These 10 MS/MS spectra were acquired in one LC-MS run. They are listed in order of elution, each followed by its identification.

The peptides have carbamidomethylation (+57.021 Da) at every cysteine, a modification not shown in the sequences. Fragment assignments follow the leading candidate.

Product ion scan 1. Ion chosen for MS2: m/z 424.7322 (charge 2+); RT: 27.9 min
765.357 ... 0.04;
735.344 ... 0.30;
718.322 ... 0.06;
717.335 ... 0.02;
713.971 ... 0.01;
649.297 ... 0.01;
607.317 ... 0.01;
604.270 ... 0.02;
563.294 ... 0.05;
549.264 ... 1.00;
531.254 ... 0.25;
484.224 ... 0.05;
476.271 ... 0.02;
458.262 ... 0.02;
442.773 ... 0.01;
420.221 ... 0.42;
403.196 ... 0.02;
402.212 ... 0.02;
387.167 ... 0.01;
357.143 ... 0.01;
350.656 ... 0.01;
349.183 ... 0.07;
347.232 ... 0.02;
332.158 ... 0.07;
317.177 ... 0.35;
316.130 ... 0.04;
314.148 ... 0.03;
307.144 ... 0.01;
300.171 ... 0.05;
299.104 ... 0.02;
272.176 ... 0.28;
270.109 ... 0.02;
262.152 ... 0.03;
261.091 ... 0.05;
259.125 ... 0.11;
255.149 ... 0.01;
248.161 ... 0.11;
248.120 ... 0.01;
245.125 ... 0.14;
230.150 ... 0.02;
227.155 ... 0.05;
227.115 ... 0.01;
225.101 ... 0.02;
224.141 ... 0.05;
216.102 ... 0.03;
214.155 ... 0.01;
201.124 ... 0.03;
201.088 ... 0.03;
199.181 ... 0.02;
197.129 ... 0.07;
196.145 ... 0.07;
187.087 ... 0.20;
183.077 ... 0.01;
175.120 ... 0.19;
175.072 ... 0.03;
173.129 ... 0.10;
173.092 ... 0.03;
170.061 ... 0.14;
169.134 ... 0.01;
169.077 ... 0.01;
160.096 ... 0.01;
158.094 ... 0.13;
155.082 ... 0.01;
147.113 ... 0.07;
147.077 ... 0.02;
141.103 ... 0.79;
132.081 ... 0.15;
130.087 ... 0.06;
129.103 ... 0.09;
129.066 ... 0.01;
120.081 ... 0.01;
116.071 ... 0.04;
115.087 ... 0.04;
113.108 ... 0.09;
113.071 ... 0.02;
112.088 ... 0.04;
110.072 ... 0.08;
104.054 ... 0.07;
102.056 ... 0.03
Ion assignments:
| m/z | ion |
|---|---|
| 147.113 | y1 |
| 248.161 | y2 |
| 347.232 | y3 |
| 476.271 | y4 |
| 607.317 | y5 |
| 129.103 | y1-H2O |
| 130.087 | y1-NH3 |
| 230.150 | y2-H2O |
| 458.262 | y4-H2O |
| 224.141 | b2-H2O |
| 484.224 | b4-H2O |
| 214.155 | a2 |
| 102.056 | imm(E) |
| 104.054 | imm(M) |
Interpretation: QLMEVTK
Confidence in the match: probable, 90%
Likely co-fragmented peptide: LWEASSR (2+), giving y1 175.120, y2 262.152, b2 300.171, y3 349.183, y4 420.221, y5 549.264, y6 735.344

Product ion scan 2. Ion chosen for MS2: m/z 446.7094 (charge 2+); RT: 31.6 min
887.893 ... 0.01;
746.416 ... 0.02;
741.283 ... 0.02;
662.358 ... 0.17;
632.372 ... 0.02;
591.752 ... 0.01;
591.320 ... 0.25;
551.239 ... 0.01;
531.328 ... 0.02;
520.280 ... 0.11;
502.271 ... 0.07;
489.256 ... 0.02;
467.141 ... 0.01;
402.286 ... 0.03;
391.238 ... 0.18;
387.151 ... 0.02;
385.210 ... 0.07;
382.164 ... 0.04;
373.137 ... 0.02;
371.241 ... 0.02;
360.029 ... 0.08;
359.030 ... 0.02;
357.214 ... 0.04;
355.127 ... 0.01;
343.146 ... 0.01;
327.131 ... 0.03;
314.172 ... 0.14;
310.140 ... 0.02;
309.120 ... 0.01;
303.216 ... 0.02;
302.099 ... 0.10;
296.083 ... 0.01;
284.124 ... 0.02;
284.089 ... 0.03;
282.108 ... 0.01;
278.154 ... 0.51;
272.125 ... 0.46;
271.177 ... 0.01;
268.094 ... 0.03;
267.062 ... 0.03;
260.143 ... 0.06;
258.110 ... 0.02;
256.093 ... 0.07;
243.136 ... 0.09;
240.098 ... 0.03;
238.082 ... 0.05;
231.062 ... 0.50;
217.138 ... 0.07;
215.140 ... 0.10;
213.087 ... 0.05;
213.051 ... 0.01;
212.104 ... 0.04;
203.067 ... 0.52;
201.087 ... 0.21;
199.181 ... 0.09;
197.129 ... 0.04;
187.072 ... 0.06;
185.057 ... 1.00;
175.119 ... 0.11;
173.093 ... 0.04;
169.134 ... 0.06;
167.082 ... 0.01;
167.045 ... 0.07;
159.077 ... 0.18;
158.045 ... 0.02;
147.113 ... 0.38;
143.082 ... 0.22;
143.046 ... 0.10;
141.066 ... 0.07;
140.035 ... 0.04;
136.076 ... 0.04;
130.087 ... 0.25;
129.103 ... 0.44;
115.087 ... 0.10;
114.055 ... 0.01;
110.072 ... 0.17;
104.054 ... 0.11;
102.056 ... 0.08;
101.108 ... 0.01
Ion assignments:
| m/z | ion |
|---|---|
| 147.113 | y1 |
| 391.238 | y3 |
| 520.280 | y4 |
| 187.072 | b2 |
| 258.110 | b3 |
| 373.137 | b4 |
| 129.103 | y1-H2O |
| 130.087 | y1-NH3 |
| 502.271 | y4-H2O |
| 240.098 | b3-H2O |
| 355.127 | b4-H2O |
| 159.077 | a2 |
| 101.108 | imm(K) |
| 102.056 | imm(E) |
| 104.054 | imm(M) |
Interpretation: ADADEMIK
Confidence in the match: probable, 90%
Next best: ADADEIMK (outside chance, 10%)

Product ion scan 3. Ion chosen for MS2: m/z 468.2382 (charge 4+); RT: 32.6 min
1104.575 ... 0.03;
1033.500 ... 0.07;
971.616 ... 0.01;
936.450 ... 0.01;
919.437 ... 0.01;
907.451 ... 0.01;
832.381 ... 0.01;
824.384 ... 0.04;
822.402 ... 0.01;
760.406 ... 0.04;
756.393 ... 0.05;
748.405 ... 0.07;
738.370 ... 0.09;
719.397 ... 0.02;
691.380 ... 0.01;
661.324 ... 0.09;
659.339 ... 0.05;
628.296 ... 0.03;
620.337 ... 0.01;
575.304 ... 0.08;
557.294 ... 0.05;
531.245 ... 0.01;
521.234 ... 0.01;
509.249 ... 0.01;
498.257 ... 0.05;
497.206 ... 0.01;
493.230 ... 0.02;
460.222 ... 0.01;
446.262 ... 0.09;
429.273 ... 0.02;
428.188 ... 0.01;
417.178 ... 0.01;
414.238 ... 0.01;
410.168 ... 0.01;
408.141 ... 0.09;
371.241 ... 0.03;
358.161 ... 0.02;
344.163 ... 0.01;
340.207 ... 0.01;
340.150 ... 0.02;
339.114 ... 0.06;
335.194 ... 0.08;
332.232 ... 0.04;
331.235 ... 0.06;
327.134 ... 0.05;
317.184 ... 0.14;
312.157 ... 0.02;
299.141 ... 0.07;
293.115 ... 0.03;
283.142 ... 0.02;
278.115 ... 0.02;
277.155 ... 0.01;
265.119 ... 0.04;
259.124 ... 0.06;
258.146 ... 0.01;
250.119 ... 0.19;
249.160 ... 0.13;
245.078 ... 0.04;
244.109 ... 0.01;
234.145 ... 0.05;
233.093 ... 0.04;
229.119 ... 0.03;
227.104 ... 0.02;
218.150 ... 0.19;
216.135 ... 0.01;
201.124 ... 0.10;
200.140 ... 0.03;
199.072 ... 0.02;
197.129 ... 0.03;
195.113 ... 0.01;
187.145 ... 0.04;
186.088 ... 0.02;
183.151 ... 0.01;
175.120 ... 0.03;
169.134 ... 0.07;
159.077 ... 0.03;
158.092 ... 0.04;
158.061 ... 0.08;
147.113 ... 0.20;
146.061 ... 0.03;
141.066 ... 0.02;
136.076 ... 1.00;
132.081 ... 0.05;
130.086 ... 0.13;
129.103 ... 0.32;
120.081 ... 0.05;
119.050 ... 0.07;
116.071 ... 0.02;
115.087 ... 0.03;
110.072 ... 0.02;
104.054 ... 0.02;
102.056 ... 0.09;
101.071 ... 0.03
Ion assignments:
| m/z | ion |
|---|---|
| 147.113 | y1 |
| 218.150 | y2 |
| 331.235 | y3 |
| 446.262 | y4 |
| 575.304 | y5 |
| 738.370 | y6 |
| 278.115 | b2 |
| 521.234 | b4 |
| 936.450 | b8 |
| 1033.500 | b9 |
| 129.103 | y1-H2O |
| 130.086 | y1-NH3 |
| 200.140 | y2-H2O |
| 201.124 | y2-NH3 |
| 557.294 | y5-H2O |
| 250.119 | a2 |
| 141.066 | internal TG-H2O |
| 159.077 | internal TG |
| 169.134 | internal PV-CO |
| 197.129 | internal PV |
| 227.104 | internal EP |
| 229.119 | internal DI |
| 245.078 | internal ED |
| 265.119 | internal YE-CO |
| 293.115 | internal YE |
| 340.150 | internal EDI-H2O |
| 358.161 | internal EDI |
| 408.141 | internal YED |
| 102.056 | imm(E) |
| 136.076 | imm(Y) |
Interpretation: NYKDKTGEPVYEDIAK
Confidence in the match: secure, 99%

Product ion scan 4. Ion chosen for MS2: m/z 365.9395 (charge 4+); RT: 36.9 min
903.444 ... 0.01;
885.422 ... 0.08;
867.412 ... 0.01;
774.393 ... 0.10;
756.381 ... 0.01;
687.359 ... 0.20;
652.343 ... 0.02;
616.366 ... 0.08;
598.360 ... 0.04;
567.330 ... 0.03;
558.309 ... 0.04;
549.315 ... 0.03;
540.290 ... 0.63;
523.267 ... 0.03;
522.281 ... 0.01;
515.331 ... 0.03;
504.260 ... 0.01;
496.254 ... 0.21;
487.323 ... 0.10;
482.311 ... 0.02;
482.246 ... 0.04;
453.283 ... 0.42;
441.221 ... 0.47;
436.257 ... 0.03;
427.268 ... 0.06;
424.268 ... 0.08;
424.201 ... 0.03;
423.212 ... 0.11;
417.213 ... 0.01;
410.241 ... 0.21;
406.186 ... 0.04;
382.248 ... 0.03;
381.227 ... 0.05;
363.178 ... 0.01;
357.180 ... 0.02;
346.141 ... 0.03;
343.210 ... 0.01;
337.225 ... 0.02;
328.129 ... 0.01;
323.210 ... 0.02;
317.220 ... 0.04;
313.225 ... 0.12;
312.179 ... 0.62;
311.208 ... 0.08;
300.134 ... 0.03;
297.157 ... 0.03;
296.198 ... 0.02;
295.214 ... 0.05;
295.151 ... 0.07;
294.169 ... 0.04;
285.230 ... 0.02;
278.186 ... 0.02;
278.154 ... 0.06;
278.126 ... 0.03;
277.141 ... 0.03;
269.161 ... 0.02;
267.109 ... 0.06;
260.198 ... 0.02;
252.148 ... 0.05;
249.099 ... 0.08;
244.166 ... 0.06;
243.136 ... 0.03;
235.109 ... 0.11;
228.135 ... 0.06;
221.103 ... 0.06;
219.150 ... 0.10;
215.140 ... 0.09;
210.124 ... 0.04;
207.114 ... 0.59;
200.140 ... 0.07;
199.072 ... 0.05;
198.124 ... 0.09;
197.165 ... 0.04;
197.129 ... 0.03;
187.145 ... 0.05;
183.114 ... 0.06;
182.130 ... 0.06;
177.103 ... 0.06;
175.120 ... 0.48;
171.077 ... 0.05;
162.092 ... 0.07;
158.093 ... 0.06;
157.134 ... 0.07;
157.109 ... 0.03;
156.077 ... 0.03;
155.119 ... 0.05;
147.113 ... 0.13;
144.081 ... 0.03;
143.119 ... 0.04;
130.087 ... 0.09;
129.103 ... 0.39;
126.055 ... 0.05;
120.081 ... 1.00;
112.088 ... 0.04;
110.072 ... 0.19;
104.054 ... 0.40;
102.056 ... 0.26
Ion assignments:
| m/z | ion |
|---|---|
| 175.120 | y1 |
| 312.179 | y2 |
| 441.221 | y3 |
| 540.290 | y4 |
| 903.444 | y7 |
| 200.140 | b2 |
| 313.225 | b3 |
| 427.268 | b4 |
| 558.309 | b5 |
| 687.359 | b6 |
| 774.393 | b7 |
| 157.109 | y1-H2O |
| 158.093 | y1-NH3 |
| 294.169 | y2-H2O |
| 295.151 | y2-NH3 |
| 423.212 | y3-H2O |
| 522.281 | y4-H2O |
| 523.267 | y4-NH3 |
| 885.422 | y7-H2O |
| 182.130 | b2-H2O |
| 183.114 | b2-NH3 |
| 295.214 | b3-H2O |
| 296.198 | b3-NH3 |
| 410.241 | b4-NH3 |
| 756.381 | b7-H2O |
| 285.230 | a3 |
| 207.114 | internal SF-CO |
| 228.135 | internal IN |
| 235.109 | internal SF |
| 249.099 | internal EH-H2O |
| 267.109 | internal EH |
| 102.056 | imm(E) |
| 104.054 | imm(M) |
| 110.072 | imm(H) |
| 112.088 | imm(R-NH3) |
| 120.081 | imm(F) |
Interpretation: KAINMESFVEHR
Confidence in the match: secure, 99%

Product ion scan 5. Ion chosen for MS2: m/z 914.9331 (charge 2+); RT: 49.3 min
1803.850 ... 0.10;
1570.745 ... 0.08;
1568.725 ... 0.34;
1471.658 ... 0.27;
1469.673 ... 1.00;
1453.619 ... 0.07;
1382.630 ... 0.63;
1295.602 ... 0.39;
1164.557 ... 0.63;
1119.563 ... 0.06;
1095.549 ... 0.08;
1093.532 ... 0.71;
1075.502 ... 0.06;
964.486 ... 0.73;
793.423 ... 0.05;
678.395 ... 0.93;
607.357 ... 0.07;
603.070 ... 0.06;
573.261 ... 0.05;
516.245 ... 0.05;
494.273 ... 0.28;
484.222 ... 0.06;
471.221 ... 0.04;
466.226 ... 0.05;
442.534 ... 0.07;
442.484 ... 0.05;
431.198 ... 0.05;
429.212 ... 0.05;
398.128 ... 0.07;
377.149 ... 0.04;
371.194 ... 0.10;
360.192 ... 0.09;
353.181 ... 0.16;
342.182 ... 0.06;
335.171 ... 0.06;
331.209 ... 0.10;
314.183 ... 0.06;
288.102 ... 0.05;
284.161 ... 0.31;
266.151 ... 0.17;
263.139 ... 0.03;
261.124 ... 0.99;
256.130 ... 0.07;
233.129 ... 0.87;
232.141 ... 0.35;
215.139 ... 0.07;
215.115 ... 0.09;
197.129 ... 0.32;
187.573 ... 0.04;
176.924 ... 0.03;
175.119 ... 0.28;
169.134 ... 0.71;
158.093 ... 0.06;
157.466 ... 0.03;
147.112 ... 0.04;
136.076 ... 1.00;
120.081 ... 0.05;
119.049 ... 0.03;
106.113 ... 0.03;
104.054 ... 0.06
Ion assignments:
| m/z | ion |
|---|---|
| 175.119 | y1 |
| 232.141 | y2 |
| 331.209 | y3 |
| 494.273 | y4 |
| 607.357 | y5 |
| 678.395 | y6 |
| 793.423 | y7 |
| 964.486 | y9 |
| 1093.532 | y10 |
| 1164.557 | y11 |
| 1295.602 | y12 |
| 1382.630 | y13 |
| 1469.673 | y14 |
| 1568.725 | y15 |
| 261.124 | b2 |
| 360.192 | b3 |
| 158.093 | y1-NH3 |
| 215.115 | y2-NH3 |
| 314.183 | y3-NH3 |
| 342.182 | b3-H2O |
| 429.212 | b4-H2O |
| 516.245 | b5-H2O |
| 233.129 | a2 |
| 169.134 | internal PV-CO |
| 197.129 | internal PV |
| 263.139 | internal YV |
| 266.151 | internal PVS-H2O |
| 284.161 | internal PVS |
| 371.194 | internal PVSS |
| 377.149 | internal SSMA |
| 104.054 | imm(M) |
| 136.076 | imm(Y) |
Interpretation: YPVSSMAEGNDAIYVGR
Confidence in the match: secure, 99%

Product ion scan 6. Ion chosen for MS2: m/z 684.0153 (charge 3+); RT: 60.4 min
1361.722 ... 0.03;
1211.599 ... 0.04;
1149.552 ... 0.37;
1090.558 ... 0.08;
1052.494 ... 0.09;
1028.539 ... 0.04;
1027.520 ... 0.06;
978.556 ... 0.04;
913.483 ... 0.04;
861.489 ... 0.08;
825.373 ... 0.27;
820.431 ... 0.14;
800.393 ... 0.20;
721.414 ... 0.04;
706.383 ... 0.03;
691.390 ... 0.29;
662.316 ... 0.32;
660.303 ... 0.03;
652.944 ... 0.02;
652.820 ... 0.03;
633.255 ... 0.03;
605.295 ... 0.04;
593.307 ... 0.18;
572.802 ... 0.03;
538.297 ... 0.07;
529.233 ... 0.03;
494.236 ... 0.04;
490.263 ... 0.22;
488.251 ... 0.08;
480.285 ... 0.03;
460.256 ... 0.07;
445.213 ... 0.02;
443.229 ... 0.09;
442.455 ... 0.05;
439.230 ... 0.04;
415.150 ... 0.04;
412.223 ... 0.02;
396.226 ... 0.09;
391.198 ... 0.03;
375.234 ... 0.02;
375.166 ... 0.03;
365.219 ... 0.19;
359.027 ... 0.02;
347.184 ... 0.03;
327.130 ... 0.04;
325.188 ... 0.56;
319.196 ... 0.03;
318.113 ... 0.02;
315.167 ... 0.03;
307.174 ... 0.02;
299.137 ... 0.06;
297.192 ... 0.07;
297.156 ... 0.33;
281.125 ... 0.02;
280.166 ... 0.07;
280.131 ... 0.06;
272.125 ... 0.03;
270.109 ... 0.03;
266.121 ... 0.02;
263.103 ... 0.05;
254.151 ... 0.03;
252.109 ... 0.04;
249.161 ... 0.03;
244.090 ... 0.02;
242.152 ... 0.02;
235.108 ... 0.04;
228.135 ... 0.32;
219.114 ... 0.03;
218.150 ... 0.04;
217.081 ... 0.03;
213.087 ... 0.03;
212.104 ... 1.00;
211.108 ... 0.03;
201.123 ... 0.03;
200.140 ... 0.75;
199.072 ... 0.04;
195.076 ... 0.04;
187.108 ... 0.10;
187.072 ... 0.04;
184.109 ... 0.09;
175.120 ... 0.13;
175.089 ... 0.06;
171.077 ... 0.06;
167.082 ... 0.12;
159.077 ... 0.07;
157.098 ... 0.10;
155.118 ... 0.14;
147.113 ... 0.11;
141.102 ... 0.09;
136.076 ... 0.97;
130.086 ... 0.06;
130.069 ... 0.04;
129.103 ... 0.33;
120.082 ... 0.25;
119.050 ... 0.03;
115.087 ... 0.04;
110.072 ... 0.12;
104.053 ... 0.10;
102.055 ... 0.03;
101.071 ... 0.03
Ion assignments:
| m/z | ion |
|---|---|
| 147.113 | y1 |
| 218.150 | y2 |
| 319.196 | y3 |
| 490.263 | y5 |
| 605.295 | y6 |
| 662.316 | y7 |
| 825.373 | y8 |
| 1052.494 | y10 |
| 1149.552 | y11 |
| 228.135 | b2 |
| 315.167 | b3 |
| 129.103 | y1-H2O |
| 130.086 | y1-NH3 |
| 201.123 | y2-NH3 |
| 211.108 | b2-NH3 |
| 297.156 | b3-H2O |
| 396.226 | b4-H2O |
| 200.140 | a2 |
| 325.188 | internal PNI |
| 375.166 | internal YPN |
| 391.198 | internal NIY |
| 488.251 | internal PNIY |
| 660.303 | internal PNLYGD |
| 136.076 | imm(Y) |
Interpretation: NISVPNIYPNLYGDGNTAK
Confidence in the match: secure, 99%
Likely co-fragmented peptide: ESTDFAANPSNIDFYTVR (3+), giving y1 175.120, b2 217.081, y3 375.234, y4 538.297, y6 800.393, y7 913.483, y8 1027.520

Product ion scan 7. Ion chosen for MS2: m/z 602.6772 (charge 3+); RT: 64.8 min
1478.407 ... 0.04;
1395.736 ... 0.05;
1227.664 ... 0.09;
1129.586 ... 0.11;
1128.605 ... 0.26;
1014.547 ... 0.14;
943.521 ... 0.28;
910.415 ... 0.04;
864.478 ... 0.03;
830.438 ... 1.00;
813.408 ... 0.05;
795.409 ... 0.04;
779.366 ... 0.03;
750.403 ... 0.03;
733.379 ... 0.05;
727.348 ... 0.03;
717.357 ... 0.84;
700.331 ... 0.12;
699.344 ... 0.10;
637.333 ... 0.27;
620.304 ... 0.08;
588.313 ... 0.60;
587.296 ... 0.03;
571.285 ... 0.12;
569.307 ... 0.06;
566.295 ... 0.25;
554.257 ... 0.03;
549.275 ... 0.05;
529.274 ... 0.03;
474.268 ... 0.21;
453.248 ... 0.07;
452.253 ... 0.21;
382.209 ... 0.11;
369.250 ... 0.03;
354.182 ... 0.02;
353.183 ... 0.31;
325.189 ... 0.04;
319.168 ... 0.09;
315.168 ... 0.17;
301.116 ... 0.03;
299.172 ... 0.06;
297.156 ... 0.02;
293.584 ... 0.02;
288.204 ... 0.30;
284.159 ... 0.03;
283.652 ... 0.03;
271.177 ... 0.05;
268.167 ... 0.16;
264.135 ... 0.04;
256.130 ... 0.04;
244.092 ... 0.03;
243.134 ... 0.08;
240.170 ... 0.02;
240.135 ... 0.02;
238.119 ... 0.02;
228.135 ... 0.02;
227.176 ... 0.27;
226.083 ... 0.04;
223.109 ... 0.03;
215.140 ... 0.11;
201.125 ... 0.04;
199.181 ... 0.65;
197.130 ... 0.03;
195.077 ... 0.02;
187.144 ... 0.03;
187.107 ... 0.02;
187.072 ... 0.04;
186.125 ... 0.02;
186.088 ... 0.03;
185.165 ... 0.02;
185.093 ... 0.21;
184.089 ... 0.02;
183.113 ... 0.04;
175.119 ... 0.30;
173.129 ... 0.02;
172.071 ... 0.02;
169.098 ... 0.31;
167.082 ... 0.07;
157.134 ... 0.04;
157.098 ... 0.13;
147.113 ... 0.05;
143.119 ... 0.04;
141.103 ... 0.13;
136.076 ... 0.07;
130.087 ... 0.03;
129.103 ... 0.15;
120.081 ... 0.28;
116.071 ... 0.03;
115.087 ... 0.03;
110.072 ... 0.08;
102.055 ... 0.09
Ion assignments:
| m/z | ion |
|---|---|
| 175.119 | y1 |
| 288.204 | y2 |
| 474.268 | y4 |
| 588.313 | y5 |
| 717.357 | y6 |
| 830.438 | y7 |
| 943.521 | y8 |
| 1014.547 | y9 |
| 1128.605 | y10 |
| 1227.664 | y11 |
| 227.176 | b2 |
| 271.177 | y2-NH3 |
| 571.285 | y5-NH3 |
| 699.344 | y6-H2O |
| 700.331 | y6-NH3 |
| 813.408 | y7-NH3 |
| 733.379 | y14-NH3^2 |
| 199.181 | a2 |
| 141.103 | internal PA-CO |
| 157.098 | internal PS-CO |
| 167.082 | internal PS-H2O |
| 169.098 | internal PA |
| 172.071 | internal NG |
| 185.093 | internal PS |
| 186.088 | internal NA |
| 187.072 | internal GE |
| 215.140 | internal LE-CO |
| 226.083 | internal EN-H2O |
| 238.119 | internal SPA-H2O |
| 243.134 | internal LE |
| 244.092 | internal EN |
| 256.130 | internal SPA |
| 268.167 | internal PAV |
| 299.172 | internal NAL |
| 301.116 | internal ENG |
| 353.183 | internal PSPA |
| 382.209 | internal PAVN |
| 452.253 | internal PSPAV |
| 453.248 | internal PAVNA |
| 566.295 | internal PSPAVN |
| 102.055 | imm(E) |
Interpretation: ILPSPAVNALLENGELR
Confidence in the match: secure, 99%

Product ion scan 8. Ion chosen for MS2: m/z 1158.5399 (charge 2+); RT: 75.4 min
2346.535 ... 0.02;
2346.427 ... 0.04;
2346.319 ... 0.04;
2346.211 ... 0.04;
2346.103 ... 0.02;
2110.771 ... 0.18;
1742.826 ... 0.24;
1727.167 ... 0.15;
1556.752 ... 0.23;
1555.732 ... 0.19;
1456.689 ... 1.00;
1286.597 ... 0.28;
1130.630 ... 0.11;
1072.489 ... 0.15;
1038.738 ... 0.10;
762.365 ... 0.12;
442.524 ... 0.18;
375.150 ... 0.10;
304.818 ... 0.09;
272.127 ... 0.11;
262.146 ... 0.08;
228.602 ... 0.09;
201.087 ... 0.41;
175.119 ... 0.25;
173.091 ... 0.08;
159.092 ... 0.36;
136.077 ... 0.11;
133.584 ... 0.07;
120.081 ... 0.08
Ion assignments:
| m/z | ion |
|---|---|
| 175.119 | y1 |
| 762.365 | y6 |
| 1072.489 | y8 |
| 1286.597 | y10 |
| 1456.689 | y12 |
| 201.087 | b2 |
| 272.127 | b3 |
| 173.091 | a2 |
| 375.150 | internal ATSD |
| 120.081 | imm(F) |
| 136.077 | imm(Y) |
| 159.092 | imm(W) |
Interpretation: AEATSDWVGIDVYFSEEEIR
Confidence in the match: probable, 90%

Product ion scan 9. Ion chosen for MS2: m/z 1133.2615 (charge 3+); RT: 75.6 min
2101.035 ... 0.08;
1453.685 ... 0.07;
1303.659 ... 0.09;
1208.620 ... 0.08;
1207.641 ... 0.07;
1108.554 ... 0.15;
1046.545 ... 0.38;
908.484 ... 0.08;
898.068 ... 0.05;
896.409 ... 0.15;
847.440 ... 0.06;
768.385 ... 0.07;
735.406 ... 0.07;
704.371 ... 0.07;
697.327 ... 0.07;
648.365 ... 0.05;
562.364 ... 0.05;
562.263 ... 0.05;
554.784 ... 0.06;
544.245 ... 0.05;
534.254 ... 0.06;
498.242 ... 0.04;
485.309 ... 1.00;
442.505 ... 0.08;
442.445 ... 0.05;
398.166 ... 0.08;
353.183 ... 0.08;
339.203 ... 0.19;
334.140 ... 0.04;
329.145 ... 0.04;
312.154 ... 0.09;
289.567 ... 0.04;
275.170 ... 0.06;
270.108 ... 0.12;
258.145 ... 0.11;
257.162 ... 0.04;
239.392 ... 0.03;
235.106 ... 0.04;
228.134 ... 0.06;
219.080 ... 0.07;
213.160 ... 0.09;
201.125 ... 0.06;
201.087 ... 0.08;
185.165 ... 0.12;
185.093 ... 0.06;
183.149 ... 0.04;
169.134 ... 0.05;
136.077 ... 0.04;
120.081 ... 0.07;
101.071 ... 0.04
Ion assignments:
| m/z | ion |
|---|---|
| 275.170 | y2 |
| 485.309 | y4 |
| 648.365 | y5 |
| 735.406 | y6 |
| 1046.545 | y9 |
| 1303.659 | y12 |
| 213.160 | b2 |
| 908.484 | b10 |
| 1108.554 | b12 |
| 1207.641 | b13 |
| 257.162 | y2-H2O |
| 258.145 | y2-NH3 |
| 185.165 | a2 |
| 185.093 | internal PS |
| 201.087 | internal AE |
| 201.125 | internal SI |
| 228.134 | internal VQ |
| 312.154 | internal PVD |
| 329.145 | internal QAE |
| 334.140 | internal FGE |
| 339.203 | internal PLQ |
| 353.183 | internal PSPA |
| 101.071 | imm(Q) |
| 120.081 | imm(F) |
| 136.077 | imm(Y) |
Interpretation: LVPSPASGQAAEVQAESILVFGEAPVDSYPLQK
Confidence in the match: probable, 90%

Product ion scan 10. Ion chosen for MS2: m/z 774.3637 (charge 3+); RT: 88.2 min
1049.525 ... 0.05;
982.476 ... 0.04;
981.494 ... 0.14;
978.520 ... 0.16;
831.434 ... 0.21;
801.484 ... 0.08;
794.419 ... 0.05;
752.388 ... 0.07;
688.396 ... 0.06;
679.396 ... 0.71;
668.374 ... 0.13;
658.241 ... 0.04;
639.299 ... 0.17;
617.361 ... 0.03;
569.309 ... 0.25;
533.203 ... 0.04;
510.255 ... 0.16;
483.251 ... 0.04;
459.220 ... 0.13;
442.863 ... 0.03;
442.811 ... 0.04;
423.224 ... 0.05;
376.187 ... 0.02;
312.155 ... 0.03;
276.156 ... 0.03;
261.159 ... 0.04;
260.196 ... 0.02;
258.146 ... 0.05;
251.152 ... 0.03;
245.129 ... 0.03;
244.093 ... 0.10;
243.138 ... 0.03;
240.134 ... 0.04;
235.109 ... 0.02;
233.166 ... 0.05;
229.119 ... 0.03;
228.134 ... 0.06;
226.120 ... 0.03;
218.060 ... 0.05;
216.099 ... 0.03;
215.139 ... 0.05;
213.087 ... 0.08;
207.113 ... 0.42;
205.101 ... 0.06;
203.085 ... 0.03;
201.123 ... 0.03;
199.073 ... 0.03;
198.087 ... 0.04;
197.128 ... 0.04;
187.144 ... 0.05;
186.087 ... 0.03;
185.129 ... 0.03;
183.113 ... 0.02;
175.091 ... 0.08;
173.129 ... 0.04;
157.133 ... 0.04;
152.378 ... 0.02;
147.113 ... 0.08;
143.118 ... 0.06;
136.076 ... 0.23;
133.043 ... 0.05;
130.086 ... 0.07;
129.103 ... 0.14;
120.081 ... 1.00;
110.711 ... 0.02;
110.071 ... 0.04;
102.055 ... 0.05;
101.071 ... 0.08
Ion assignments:
| m/z | ion |
|---|---|
| 147.113 | y1 |
| 276.156 | y2 |
| 423.224 | y3 |
| 510.255 | y4 |
| 639.299 | y5 |
| 752.388 | y6 |
| 981.494 | y8 |
| 203.085 | b2 |
| 533.203 | b5 |
| 129.103 | y1-H2O |
| 130.086 | y1-NH3 |
| 258.146 | y2-H2O |
| 175.091 | a2 |
| 101.071 | imm(Q) |
| 102.055 | imm(E) |
| 120.081 | imm(F) |
Interpretation: MANESFTLSDMLTQLESFEK
Confidence in the match: probable, 90%
Likely co-fragmented peptide: TVRPDVYFACGISGAIQHLAGMEESDFIIAINKDK (5+), giving b2 201.123, b5 569.309, y5 617.361, b6 668.374, y6 688.396, y7 801.484, b7 831.434

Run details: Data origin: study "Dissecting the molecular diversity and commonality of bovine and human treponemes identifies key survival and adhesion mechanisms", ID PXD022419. Sample details: material: cell pellet. Proteins were digested with trypsin. Data were collected on Q Exactive.